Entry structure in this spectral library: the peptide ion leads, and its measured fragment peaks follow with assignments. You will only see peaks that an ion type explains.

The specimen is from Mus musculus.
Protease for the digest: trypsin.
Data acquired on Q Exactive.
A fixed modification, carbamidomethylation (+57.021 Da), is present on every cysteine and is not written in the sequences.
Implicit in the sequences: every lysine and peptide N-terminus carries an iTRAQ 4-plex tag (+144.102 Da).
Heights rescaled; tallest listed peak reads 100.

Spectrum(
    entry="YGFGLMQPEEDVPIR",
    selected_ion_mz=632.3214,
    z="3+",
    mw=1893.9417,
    ms2=[(101.0710, 17, "imm. Q"), (104.0530, 26, "imm. M"), (120.0810, 14, "imm. F"), (136.0760, 98, "imm. Y"), (145.1080, 31, "intact tag"), (175.1190, 44, "y1"), (288.2030, 7, "y2"), (308.1730, 11, "b1"), (356.1460, 5, "int PEE"), (365.1940, 6, "b2"), (368.2290, 24, "y3-NH3"), (375.2030, 7, "int GFGL"), (385.2560, 35, "y3"), (471.1710, 14, "int PEED"), (477.7500, 8, "y8++"), (484.2700, 15, "a3"), (484.3240, 73, "y4"), (512.2640, 20, "b3"), (569.2850, 100, "b4"), (570.2420, 5, "int PEEDV"), (599.3480, 17, "y5"), (654.3720, 37, "a5"), (682.3710, 88, "b5"), (728.3930, 24, "y6"), (813.4070, 14, "b6"), (839.4230, 6, "y7-H2O"), (857.4360, 25, "y7"), (941.4660, 6, "b7"), (954.4890, 76, "y8"), (1065.5190, 7, "y9-NH3")]
)
Confidence: confident, 99%

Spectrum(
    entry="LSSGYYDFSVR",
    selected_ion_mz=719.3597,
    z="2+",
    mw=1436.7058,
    ms2=[(112.0870, 4, "imm. R-NH3"), (120.0810, 20, "imm. F"), (136.0760, 26, "imm. Y"), (145.1080, 54, "intact tag"), (158.0920, 15, "y1-NH3"), (159.1130, 5, "int SV-CO"), (175.1190, 69, "y1"), (187.1080, 4, "int SV"), (230.1980, 17, "a1"), (235.1070, 7, "int FS"), (257.1610, 11, "y2-NH3"), (258.1930, 30, "b1"), (274.1870, 7, "y2"), (279.0970, 7, "int YD"), (308.1230, 4, "int SGY"), (327.2140, 4, "b2-H2O"), (344.1920, 7, "y3-NH3"), (345.2250, 7, "b2"), (361.2200, 7, "y3"), (395.1560, 5, "int SSGY"), (404.2610, 4, "a3"), (414.2500, 6, "b3-H2O"), (432.2570, 5, "b3"), (442.1600, 4, "int YYD"), (471.2690, 7, "b4-H2O"), (489.2800, 16, "b4"), (490.2770, 6, "y4-H2O"), (491.2590, 8, "y4-NH3"), (508.2870, 100, "y4"), (623.3150, 7, "y5"), (624.3510, 12, "a5"), (652.3430, 21, "b5"), (710.3550, 3, "prec-H2O++"), (786.3760, 9, "y6"), (815.4040, 4, "b6"), (930.4310, 22, "b7"), (949.4420, 8, "y7"), (1006.4610, 19, "y8"), (1093.4940, 22, "y9"), (1146.5150, 4, "b9-H2O"), (1162.5160, 8, "y10-H2O"), (1180.5260, 76, "y10")]
)
Confidence: confident, 99%

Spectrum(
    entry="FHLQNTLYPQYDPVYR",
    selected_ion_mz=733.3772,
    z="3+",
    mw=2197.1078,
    ms2=[(101.0710, 4, "imm. Q"), (110.0710, 11, "imm. H"), (120.0810, 8, "imm. F"), (136.0760, 28, "imm. Y"), (145.1080, 16, "intact tag"), (158.0920, 6, "y1-NH3"), (169.1330, 5, "int PV-CO"), (175.1190, 34, "y1"), (197.1280, 4, "int PV"), (198.0870, 3, "int NT-H2O"), (198.1230, 3, "int PQ-CO"), (213.0860, 3, "int DP"), (216.0970, 3, "int NT"), (226.1180, 15, "int PQ"), (251.1500, 3, "int HL"), (292.1770, 4, "b1"), (321.1540, 7, "y2-NH3"), (335.6940, 11, "b4++"), (338.1820, 4, "y2"), (379.2100, 3, "int HLQ"), (392.7150, 22, "b5++"), (401.2410, 3, "a2"), (429.2370, 24, "b2"), (434.2320, 28, "b6-H2O++"), (443.2380, 14, "b6++"), (504.2090, 6, "int PQYD"), (514.3270, 4, "a3"), (517.2740, 6, "y4-NH3"), (534.3030, 100, "y4"), (542.3210, 13, "b3"), (649.3310, 4, "y5"), (670.3800, 13, "b4"), (784.4230, 8, "b5"), (812.3920, 10, "y6"), (867.4610, 14, "b6-H2O"), (885.4700, 5, "b6"), (923.4230, 4, "y7-NH3"), (940.4500, 7, "y7"), (980.5490, 4, "b7-H2O"), (1037.5050, 37, "y8"), (1200.5680, 5, "y9"), (1258.6740, 4, "b9")]
)
Confidence: confident, 99%

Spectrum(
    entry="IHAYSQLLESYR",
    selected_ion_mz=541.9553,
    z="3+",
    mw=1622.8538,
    ms2=[(101.0710, 10, "imm. Q"), (102.0550, 37, "imm. E"), (110.0710, 33, "imm. H"), (136.0760, 100, "imm. Y"), (145.1080, 33, "intact tag"), (158.0930, 18, "y1-NH3"), (175.1190, 66, "y1"), (198.1300, 7, "b2++"), (233.6490, 7, "b3++"), (258.1940, 10, "b1"), (315.1800, 13, "b4++"), (321.1560, 11, "y2-NH3"), (338.1820, 9, "y2"), (349.6910, 20, "b5-H2O++"), (358.6960, 10, "b5++"), (395.2520, 26, "b2"), (408.1880, 9, "y3-NH3"), (413.7200, 13, "b6-H2O++"), (422.7260, 9, "b6++"), (425.2140, 37, "y3"), (466.2900, 41, "b3"), (536.2470, 16, "y4-H2O"), (554.2570, 64, "y4"), (629.3530, 18, "b4"), (649.3350, 7, "y5-H2O"), (667.3410, 74, "y5"), (698.3750, 23, "b5-H2O"), (780.4260, 37, "y6"), (826.4320, 11, "b6-H2O"), (844.4430, 13, "b6"), (891.4560, 12, "y7-NH3"), (908.4850, 8, "y7"), (995.5130, 9, "y8")]
)
Confidence: confident, 99%

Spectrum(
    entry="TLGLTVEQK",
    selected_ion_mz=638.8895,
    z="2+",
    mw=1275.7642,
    ms2=[(101.0710, 3, "imm. Q"), (102.0550, 5, "imm. E"), (145.1080, 65, "intact tag"), (171.1120, 4, "int LG"), (173.1280, 5, "int TV-CO"), (183.1120, 6, "int TV-H2O"), (187.1440, 4, "int LT-CO"), (197.1280, 3, "int LT-H2O"), (201.1230, 8, "int TV"), (215.1380, 4, "int LT"), (218.1610, 40, "a1"), (229.1180, 3, "int VE"), (246.1560, 48, "b1"), (254.1490, 7, "int GLT-H2O"), (258.1080, 4, "int EQ"), (272.1590, 7, "int GLT"), (291.2150, 100, "y1"), (331.2460, 5, "a2"), (359.2410, 12, "b2"), (371.2290, 3, "int GLTV"), (388.2670, 13, "a3"), (401.2630, 24, "y2-H2O"), (402.2460, 44, "y2-NH3"), (416.2620, 49, "b3"), (419.2730, 42, "y2"), (501.3510, 28, "a4"), (529.3470, 25, "b4"), (530.3050, 27, "y3-H2O"), (548.3160, 44, "y3"), (612.3850, 23, "b5-H2O"), (629.8870, 7, "prec-H2O++"), (630.3940, 13, "b5"), (647.3840, 29, "y4"), (711.4550, 7, "b6-H2O"), (729.4650, 3, "b6"), (730.4210, 5, "y5-H2O"), (731.4100, 3, "y5-NH3"), (748.4330, 43, "y5"), (858.5040, 6, "b7"), (861.5190, 12, "y6"), (900.5240, 6, "y7-H2O"), (918.5370, 39, "y7"), (1013.6110, 4, "y8-H2O"), (1031.6210, 22, "y8")]
)
Confidence: confident, 99%